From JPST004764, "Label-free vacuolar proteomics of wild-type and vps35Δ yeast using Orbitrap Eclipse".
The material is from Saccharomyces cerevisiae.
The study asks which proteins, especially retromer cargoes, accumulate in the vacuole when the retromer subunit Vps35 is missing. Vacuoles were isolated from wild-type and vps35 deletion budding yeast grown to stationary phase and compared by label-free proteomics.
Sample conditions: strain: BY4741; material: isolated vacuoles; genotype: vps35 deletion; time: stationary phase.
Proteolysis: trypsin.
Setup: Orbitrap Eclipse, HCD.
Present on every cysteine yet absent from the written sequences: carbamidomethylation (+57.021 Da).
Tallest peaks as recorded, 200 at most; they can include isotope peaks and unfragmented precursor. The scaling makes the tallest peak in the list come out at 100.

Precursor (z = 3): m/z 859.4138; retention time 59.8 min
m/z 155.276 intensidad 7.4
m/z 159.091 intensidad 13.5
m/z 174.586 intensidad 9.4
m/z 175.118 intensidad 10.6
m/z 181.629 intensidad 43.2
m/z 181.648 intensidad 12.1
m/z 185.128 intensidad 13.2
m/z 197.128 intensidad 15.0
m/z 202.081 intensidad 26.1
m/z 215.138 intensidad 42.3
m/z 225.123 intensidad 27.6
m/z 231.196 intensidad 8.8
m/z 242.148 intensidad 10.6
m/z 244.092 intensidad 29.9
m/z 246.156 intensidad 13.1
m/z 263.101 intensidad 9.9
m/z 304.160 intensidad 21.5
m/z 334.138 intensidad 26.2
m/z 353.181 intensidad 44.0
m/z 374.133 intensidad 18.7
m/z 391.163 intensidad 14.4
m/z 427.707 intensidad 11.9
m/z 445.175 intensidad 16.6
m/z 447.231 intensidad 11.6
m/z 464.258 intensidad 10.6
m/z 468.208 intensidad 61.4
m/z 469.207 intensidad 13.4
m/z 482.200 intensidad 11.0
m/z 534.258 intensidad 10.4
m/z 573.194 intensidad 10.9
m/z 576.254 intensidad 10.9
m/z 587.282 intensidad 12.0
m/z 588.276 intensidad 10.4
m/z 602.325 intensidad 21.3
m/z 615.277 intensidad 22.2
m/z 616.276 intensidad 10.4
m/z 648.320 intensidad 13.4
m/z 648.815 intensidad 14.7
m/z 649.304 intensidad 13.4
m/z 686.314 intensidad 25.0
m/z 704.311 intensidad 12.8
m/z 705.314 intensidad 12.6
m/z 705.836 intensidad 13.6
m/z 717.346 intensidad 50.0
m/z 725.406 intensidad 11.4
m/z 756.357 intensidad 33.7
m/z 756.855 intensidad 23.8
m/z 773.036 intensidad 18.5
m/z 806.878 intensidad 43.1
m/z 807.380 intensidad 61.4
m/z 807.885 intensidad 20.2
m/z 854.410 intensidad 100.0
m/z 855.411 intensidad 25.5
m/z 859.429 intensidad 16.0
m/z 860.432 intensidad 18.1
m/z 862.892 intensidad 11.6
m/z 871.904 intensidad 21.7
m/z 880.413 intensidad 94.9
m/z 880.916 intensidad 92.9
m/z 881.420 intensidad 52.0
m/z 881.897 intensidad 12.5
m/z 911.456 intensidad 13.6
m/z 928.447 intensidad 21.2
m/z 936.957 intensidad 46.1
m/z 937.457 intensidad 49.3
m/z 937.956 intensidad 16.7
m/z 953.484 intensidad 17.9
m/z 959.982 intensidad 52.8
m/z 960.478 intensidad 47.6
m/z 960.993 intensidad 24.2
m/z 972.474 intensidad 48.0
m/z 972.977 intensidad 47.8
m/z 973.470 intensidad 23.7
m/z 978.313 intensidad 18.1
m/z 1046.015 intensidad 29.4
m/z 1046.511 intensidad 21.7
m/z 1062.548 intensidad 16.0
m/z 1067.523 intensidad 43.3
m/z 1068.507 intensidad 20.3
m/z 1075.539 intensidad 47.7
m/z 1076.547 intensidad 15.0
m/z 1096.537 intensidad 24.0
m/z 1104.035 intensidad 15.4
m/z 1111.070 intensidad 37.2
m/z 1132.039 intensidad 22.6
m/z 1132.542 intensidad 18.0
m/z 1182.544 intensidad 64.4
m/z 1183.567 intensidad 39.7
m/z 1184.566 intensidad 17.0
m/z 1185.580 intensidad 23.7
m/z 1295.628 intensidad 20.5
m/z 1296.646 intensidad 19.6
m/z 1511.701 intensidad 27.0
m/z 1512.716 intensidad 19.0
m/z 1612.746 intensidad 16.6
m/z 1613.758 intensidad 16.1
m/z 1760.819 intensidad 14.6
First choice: ELQDFAIFTTDLDNVHDENIAR - confident, 99%
Modified residues: none | Molecular formula: C112H170N30O40 | Calculated mass: 2575.2191 Da | Share of listed intensity explained: 63% | Bond coverage: 16 of 21 | Precursor neutral mass: 2575.220 Da
Peak assignments:
ion	m/z
y7	854.410
y15^2	880.413
y15^2+i	880.916
y10	1182.544
b4-H2O	468.208
y14^2+i	807.380
y15^2+2i	881.420
y6	717.346
y16^2+i	937.457
y17^2	972.474
y17^2+i	972.977
y16^2	936.957
b3-H2O	353.181
y9	1067.523
y14^2	806.878
a2	215.138
y13^2	756.357
int. QD	244.092
y18^2	1046.015
b2-H2O	225.123
y13	1511.701
int. DFA	334.138
y7+i	855.411
b6-H2O	686.314
y13^2+i	756.855
b5-H2O	615.277
y18^2+i	1046.511
y15-NH3^2	871.904
y5	602.325
y16-NH3^2	928.447
y11	1295.628
y14^2+2i	807.885
y13+i	1512.716
y8	953.484
y16^2+2i	937.956
y14	1612.746
y14+i	1613.758
int. QDF	391.163
y12^2	705.836
b4-H2O+i	469.207
y11^2	648.320
int. AI	185.128
y2	246.156
y7^2	427.707
y1	175.118
int. LQ	242.148
y9^2	534.258
b5-H2O+i	616.276
int. DF	263.101